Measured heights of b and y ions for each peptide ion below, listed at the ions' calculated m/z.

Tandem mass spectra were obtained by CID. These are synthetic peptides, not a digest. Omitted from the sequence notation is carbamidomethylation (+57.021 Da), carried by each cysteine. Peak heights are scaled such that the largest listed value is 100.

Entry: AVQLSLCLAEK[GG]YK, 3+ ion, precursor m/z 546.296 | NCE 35
171.1128 3 b2
299.1714 5 b3
310.1761 1 y2
376.7005 1 y5++
412.2554 2 b4
433.2425 1 y6++
513.2579 2 y7++
552.3140 1 y3
569.7999 2 y8++
613.3159 13 y9++
664.3556 3 b11++
669.8579 20 y10++
681.3566 4 y4
733.8872 100 y11++
752.3937 3 y5
865.4778 1 y6

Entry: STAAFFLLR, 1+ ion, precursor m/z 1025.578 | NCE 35
288.2030 5 y2
331.1612 12 b4
401.2871 49 y3
478.2296 46 b5
548.3555 76 y4
625.2980 85 b6
695.4239 76 y5
738.3821 59 b7
766.4610 61 y6
837.4981 100 y7
851.4662 56 b8
938.5458 34 y8

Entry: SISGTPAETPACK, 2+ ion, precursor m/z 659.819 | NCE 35
201.1234 2 b2
288.1554 2 b3
307.1435 1 y2
437.2104 13 y8++
446.2245 14 b5
475.2333 20 y4
487.7342 2 y9++
543.2773 1 b6
559.7610 27 y11++
576.2810 11 y5
614.3144 1 b7
705.3236 4 y6
743.3570 3 b8
776.3607 3 y7
844.4047 6 b9
873.4135 100 y8
974.4612 3 y9
1031.4827 6 y10
1118.5146 12 y11
1172.5253 2 b12

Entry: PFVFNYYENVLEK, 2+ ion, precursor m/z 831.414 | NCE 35
245.1284 16 b2
276.1554 3 y2
344.1969 28 b3
366.2003 1 y6++
389.2395 13 y3
488.3079 8 y4
491.2653 14 b4
529.2637 3 y8++
586.2852 4 y9++
602.3508 26 y5
605.3082 12 b5
659.8193 5 y10++
709.3535 5 y11++
731.3934 36 y6
768.3715 30 b6
782.8878 12 y12++
894.4567 100 y7
931.4349 14 b7
1057.5200 55 y8
1060.4774 12 b8
1171.5630 79 y9
1174.5204 11 b9
1273.5887 18 b10
1318.6313 85 y10
1386.6729 8 b11
1417.6998 48 y11
1515.7155 10 b12
1564.7682 6 y12

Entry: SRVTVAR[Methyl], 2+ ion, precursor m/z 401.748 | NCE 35
189.1346 59 y1
244.1404 24 b2
260.1717 11 y2
272.1661 3 b5++
280.1818 2 y5++
307.6847 2 b6++
343.2088 9 b3
358.2323 8 y6++
359.2401 16 y3
444.2565 4 b4
460.2878 57 y4
543.3250 19 b5
559.3562 100 y5
614.3621 66 b6

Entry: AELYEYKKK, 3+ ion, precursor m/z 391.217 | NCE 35
201.0870 16 b2
202.1550 1 y3++
275.2078 1 y2
283.6867 7 y4++
314.1711 1 b3
429.7396 14 y6++
477.2344 3 b4
486.2816 100 y7++
550.8030 27 y8++

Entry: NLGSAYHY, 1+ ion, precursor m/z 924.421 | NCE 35
319.1401 29 y2
372.1878 4 b4
443.2249 1 b5
482.2034 20 y3
553.2405 5 y4
606.2882 4 b6
640.2725 6 y5
697.2940 36 y6
743.3471 100 b7
810.3781 15 y7

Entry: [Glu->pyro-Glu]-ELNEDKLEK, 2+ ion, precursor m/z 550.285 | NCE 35
225.1234 16 b2
259.1708 5 y4++
276.1554 30 y2
316.6843 1 y5++
339.1663 60 b3
356.1690 2 b6++
381.2056 3 y6++
389.2395 56 y3
412.7111 6 b7++
438.2271 57 y7++
468.2089 30 b4
477.2324 3 b8++
494.7691 5 y8++
517.3344 90 y4
583.2358 21 b5
632.3614 96 y5
711.3308 11 b6
761.4039 34 y6
824.4149 52 b7
875.4469 9 y7
953.4575 100 b8

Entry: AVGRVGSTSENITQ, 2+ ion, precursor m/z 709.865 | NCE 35
248.1241 33 y2
361.2082 3 y3
384.2354 8 b4
475.2511 6 y4
483.3038 14 b5
529.7649 7 b11++
540.3253 11 b6
586.3069 22 b12++
604.2937 4 y5
624.8126 27 y12++
627.3573 19 b7
636.8307 49 b13++
674.3468 3 y13++
691.3257 16 y6
728.4050 9 b8
792.3734 9 y7
815.4370 6 b9
879.4054 7 y8
936.4269 10 y9
944.4796 26 b10
1035.4952 7 y10
1058.5225 15 b11
1171.6066 100 b12
1248.6179 4 y12
1272.6543 37 b13

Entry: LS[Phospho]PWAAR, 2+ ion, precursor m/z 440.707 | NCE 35
175.1190 5 y1
246.1561 9 y2
281.0897 55 b2
300.6663 35 y5++
317.1932 9 y3
384.1654 7 y6++
503.2725 6 y4
564.2218 3 b4
600.3253 100 y5
635.2589 2 b5
706.2960 1 b6
767.3236 4 y6